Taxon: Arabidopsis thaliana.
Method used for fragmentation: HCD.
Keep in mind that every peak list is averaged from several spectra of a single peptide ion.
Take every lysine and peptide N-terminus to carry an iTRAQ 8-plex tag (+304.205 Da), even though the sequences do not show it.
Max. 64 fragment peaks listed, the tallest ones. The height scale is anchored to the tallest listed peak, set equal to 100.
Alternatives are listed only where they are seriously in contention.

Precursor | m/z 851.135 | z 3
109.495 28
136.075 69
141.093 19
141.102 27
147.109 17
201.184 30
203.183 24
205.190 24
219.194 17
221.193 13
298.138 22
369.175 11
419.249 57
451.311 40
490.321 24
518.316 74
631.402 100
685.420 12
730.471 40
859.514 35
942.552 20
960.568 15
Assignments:
451.311: y1
685.420: y3
419.249: b1
518.316: b2
631.402: b3
730.471: b4
859.514: b5
960.568: b6
942.552: b6-H2O
490.321: a2
298.138: internal PAE
369.175: internal PAEA
136.075: imm(Y)
Top candidate: NVLVETYFADIPAEAYK
Match confidence: 99%
PTMs: only the fixed ones | Formula: C105[13C]14H183N25[15N]2O34 | Bonds covered: 8 of 16